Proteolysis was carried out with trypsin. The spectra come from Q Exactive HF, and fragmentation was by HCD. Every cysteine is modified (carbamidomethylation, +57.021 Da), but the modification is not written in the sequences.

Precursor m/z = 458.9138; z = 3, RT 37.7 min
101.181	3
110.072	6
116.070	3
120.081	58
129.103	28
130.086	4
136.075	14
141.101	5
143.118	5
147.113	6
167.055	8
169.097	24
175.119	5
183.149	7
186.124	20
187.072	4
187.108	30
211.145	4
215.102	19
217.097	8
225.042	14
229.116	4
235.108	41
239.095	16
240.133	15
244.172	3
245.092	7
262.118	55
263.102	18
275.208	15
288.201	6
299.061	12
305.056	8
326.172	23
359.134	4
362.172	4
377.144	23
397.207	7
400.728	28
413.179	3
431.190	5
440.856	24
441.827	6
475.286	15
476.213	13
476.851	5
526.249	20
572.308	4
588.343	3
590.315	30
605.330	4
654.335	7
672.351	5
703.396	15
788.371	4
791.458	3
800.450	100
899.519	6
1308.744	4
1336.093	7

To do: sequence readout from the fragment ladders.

In neutral form, the 3+ precursor at m/z 458.9138 has a mass of 1373.720 Da.

The y-ion series, read from the C-terminus, with a start of 19.018 (water plus a proton):
y1 147.113: +128.095 = K
y2 275.208: +128.095 = K
y4 475.286: +200.078 = a gap that fits A + E (order open)
y5 590.315: +115.029 = D
y6 703.396: +113.081 = L/I
y7 800.450: +97.054 = P
y8 899.519: +99.069 = V
Subtract the last y ion from the whole peptide (MH+): 475.21 = residues not identified by this step

Beginning at a proton (1.007), read the b ions from the N-terminus:
b2 215.102: +214.095 = a gap that fits D + V (order open)
b3 362.172: +147.070 = F
b4 476.213: +114.041 = N

Reading, N- to C-terminus: [gap 214.095]FNVPLD[gap 200.078]KK (unresolved stretches are given as masses). L = Leu or Ile.

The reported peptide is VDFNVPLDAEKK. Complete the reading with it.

The gap of 214.095 is VD, calculated 214.095.
The gap of 200.078 is AE, calculated 200.080.
The whole peptide comes to 1373.719 Da, against 1373.720 measured.

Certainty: confident
Peak annotations: 800.450 -> y7, 120.081 -> imm(F), 262.118 -> internal FN, 235.108 -> internal DF-28, 590.315 -> y5, 187.108 -> a2, 129.103 -> y1-18, 400.728 -> y7^2, 377.144 -> internal DFN, 326.172 -> internal PLD, 526.249 -> internal PLDAE, 215.102 -> b2, 263.102 -> internal DF, 703.396 -> y6, 275.208 -> y2, 475.286 -> y4, 476.213 -> b4, 183.149 -> internal PL-28, 397.207 -> internal PLDA, 147.113 -> y1, 899.519 -> y8, 211.145 -> internal PL, 572.308 -> y5-18, 362.172 -> b3, 130.086 -> y1-17, 229.116 -> internal LD, 187.072 -> internal DA